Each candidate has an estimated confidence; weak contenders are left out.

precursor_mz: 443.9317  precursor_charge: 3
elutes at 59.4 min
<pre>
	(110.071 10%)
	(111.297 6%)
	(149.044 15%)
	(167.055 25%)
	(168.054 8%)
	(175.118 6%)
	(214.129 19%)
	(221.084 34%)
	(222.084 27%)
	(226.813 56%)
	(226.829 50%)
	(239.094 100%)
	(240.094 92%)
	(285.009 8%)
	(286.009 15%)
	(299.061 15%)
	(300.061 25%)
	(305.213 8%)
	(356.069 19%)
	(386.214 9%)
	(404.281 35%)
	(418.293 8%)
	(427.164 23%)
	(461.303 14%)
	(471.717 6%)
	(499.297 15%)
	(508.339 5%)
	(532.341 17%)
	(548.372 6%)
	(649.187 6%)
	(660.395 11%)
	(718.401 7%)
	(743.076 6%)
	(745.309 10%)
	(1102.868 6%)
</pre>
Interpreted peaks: {"175.118": "y1 +R", "386.214": "y3 +NP", "499.297": "y4 +L", "404.281": "b1 +(tmtpro)-V", "461.303": "b2 +G", "718.401": "b4 +EQ", "305.213": "whole tag"}
Proposed peptide: (tmtpro)-VGEQLLNPR
Posterior probability: 0.90
Modifications: a TMTpro tag on the N-terminus
Precursor mass error: -0.3 ppm
Matched intensity: 13%
Bonds covered: 6 of 8
From protein: Elongation factor G 1 (fusA1, Q6MJ13)
Position in protein: 343-351
Organism: Bdellovibrio bacteriovorus
Order taken from the database: E3-Q4, N7-P8

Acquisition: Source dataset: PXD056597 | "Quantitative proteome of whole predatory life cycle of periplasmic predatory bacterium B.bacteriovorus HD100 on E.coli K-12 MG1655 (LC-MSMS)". The sample comes from Bdellovibrio bacteriovorus HD100. Proteolysis: trypsin. The instrument was Orbitrap Fusion Lumos.